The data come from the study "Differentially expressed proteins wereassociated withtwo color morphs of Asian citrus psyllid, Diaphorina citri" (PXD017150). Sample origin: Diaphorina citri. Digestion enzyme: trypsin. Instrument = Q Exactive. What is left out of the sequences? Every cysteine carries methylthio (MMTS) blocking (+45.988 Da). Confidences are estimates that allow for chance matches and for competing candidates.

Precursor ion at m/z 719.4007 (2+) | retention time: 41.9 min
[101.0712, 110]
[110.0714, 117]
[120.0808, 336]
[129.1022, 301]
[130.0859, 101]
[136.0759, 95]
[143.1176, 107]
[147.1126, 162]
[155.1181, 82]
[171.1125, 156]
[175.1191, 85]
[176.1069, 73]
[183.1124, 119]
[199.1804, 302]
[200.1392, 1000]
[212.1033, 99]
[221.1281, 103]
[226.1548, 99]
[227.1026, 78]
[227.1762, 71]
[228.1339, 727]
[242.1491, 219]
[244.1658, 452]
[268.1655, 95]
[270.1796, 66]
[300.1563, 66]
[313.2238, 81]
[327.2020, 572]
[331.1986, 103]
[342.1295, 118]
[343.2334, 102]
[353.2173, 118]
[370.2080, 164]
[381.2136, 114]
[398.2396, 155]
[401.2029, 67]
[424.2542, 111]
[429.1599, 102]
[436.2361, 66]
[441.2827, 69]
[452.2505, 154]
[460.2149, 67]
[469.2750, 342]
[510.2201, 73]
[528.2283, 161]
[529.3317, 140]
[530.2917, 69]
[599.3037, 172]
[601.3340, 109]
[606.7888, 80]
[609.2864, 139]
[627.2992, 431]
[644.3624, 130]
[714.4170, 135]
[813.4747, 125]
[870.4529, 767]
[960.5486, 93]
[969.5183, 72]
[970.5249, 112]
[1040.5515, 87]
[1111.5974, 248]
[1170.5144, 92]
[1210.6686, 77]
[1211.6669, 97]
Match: NLVAAVPEN(deam)SVVPK
Estimated confidence: 99%
Next best: nothing close
Elemental formula: C64H108N16O21
Calculated mass: 1436.7875 Da
Precursor mass error: -0.5 ppm
Share of listed intensity explained: 67%
Protein: Uncharacterized protein LOC103515738 isoform X1 (LOC103515738, A0A1S3DC18)
Position in protein: 88-101
Neutral mass: 1436.787 Da
Order taken from the database: N1-L2, P7-E8, S10-V11
Peak identities: 147.1126 is y1; 244.1658 is y2; 343.2334 is y3; 529.3317 is y5; 644.3624 is y6; 870.4529 is y8; 969.5183 is y9; 1040.5515 is y10; 1111.5974 is y11; 1210.6686 is y12; 228.1339 is b2; 327.2020 is b3; 398.2396 is b4; 469.2750 is b5; 129.1022 is y1-H2O; 130.0859 is y1-NH3; 226.1548 is y2-H2O; 381.2136 is b4-NH3; 452.2505 is b5-NH3; 200.1392 is a2; 441.2827 is a5; 143.1176 is internal VA-CO; 171.1125 is internal VA; 227.1026 is internal PE; 242.1491 is internal VAA; 268.1655 is internal AVP; 342.1295 is internal PEN(deam); 401.2029 is internal N(deam)SVV; 429.1599 is internal PEN(deam)S; 528.2283 is internal PEN(deam)SV; 627.2992 is internal PEN(deam)SVV; 1211.6669 is y12 iso1